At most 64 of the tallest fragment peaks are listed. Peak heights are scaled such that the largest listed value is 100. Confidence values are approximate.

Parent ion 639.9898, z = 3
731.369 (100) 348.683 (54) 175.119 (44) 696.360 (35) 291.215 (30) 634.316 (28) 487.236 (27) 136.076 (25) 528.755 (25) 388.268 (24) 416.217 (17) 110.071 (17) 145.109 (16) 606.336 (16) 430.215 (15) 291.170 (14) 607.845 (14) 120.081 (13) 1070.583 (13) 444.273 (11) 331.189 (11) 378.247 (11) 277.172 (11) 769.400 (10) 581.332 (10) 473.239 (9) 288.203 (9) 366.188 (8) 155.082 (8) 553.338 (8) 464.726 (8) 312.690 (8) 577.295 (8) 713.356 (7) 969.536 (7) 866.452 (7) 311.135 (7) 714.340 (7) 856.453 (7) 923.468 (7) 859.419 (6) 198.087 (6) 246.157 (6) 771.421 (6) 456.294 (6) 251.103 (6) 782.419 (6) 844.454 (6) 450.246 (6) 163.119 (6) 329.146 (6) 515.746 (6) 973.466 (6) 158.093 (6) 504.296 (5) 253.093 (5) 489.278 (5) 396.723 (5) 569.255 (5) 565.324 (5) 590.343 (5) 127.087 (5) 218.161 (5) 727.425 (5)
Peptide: (+144.10)-WLHDYNTLPGSSIDR
Posterior probability: 99%
Close rivals: none close
Theoretical neutral mass: 1916.9503 Da
Precursor mass error: -1.4 ppm
Intensity explained: 63%
Bond coverage: 11 of 14
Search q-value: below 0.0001
Protein match: ATP synthase subunit s, mitochondrial (Dmac2l, Q9CRA7)
Position in protein: 70-84
Protein's organism: Mus musculus
Neutral mass: 1916.948 Da
What each peak is:
ion	m/z
Imm-H	110.071
int(PG-28)	127.087
Imm-Y	136.076
whole tag	145.109
int(PG)	155.082
y1-17	158.093
y1	175.119
int(HD)	253.093
b3^2	291.170
int(PGSS)	329.146
b1	331.189
b4^2	348.683
y7^2	366.188
b5^2	430.215
b2	444.273
y4-17	473.239
b6^2	487.236
b7-18^2	528.755
a3	553.338
y5	577.295
b3	581.332
y6	634.316
b4	696.360
y7-18	713.356
y7-17	714.340
y7	731.369
y8	844.454
b5	859.419
b6	973.466

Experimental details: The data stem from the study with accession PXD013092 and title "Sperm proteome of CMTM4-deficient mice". Organism: Mus musculus. Sample conditions: material: sperm; itraq mix: Cmtm4 knockout and wild type. Enzymatic digestion was performed using trypsin. Instrument = Q Exactive.